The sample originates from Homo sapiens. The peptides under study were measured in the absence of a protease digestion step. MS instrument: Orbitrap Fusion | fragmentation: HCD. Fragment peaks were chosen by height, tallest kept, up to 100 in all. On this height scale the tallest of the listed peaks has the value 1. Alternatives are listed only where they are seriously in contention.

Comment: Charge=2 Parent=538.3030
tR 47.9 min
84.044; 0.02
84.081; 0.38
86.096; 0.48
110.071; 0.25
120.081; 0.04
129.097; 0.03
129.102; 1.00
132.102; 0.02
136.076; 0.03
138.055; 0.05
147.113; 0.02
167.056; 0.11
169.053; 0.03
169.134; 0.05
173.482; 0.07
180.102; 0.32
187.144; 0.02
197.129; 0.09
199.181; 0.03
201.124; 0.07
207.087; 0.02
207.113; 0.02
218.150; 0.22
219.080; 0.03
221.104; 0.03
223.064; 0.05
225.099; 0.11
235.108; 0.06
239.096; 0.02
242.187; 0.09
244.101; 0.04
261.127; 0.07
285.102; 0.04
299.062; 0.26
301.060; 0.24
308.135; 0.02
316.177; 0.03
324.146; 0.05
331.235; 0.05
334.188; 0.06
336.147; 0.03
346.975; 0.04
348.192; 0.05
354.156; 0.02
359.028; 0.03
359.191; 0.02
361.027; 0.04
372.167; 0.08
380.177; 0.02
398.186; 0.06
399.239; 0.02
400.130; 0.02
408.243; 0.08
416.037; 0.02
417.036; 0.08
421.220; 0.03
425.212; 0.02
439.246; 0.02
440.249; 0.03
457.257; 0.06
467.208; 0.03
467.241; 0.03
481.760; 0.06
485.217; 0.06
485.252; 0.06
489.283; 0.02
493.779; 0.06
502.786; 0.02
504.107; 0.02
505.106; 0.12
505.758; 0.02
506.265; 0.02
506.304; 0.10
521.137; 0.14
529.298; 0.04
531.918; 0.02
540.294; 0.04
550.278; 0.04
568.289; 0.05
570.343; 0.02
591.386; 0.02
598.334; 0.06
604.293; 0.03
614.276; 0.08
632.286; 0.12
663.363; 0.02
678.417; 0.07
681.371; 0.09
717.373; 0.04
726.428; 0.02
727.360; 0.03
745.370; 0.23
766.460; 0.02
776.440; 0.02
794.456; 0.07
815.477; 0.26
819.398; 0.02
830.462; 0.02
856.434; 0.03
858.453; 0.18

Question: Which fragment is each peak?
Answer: 218.150 -> y(2) +KA; 331.235 -> y(3) +L; 591.386 -> y(5) +FI; 678.417 -> y(6) +S; 815.477 -> y(7) +H; 408.243 -> y(7)^2; 481.760 -> y(8)^2 +M[Oxidation]; 261.127 -> b(2) +LM[Oxidation]; 398.186 -> b(3) +H; 485.217 -> b(4) +S; 632.286 -> b(5) +F; 745.370 -> b(6) +I; 858.453 -> b(7) +L; 493.779 -> b(8)^2 +K; 201.124 -> y(2)-NH3; 399.239 -> y(7)-H2O^2; 197.129 -> b(2)-CH4SO; 334.188 -> b(3)-CH4SO; 380.177 -> b(3)-H2O; 421.220 -> b(4)-CH4SO; 467.208 -> b(4)-H2O; 568.289 -> b(5)-CH4SO; 614.276 -> b(5)-H2O; 681.371 -> b(6)-CH4SO; 727.360 -> b(6)-H2O; 794.456 -> b(7)-CH4SO; 604.293 -> a(5); 717.373 -> a(6); 830.462 -> a(7); 506.304 -> p-CH4SO^2; 529.298 -> p-H2O^2; 348.192 -> int SFI; 354.156 -> int HSF-H2O; 372.167 -> int HSF; 485.252 -> int HSFI; 84.081 -> immonium K-NH3; 86.096 -> immonium L/I; 110.071 -> immonium H; 120.081 -> immonium F

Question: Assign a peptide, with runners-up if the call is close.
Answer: LM[Oxidation]HSFILKA
Match probability: 0.99

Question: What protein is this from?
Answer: Dynein light chain roadblock-type 1 (DYNLRB1, Q9NP97), residues 45 to 53.

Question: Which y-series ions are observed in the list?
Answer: y2, y3, y5, y6, y7 and y8.

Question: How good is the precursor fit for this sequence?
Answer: Error +1.7 ppm vs. calculated m/z 538.3021.

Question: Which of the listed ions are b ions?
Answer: b2, b3, b4, b5, b6, b7 and b8.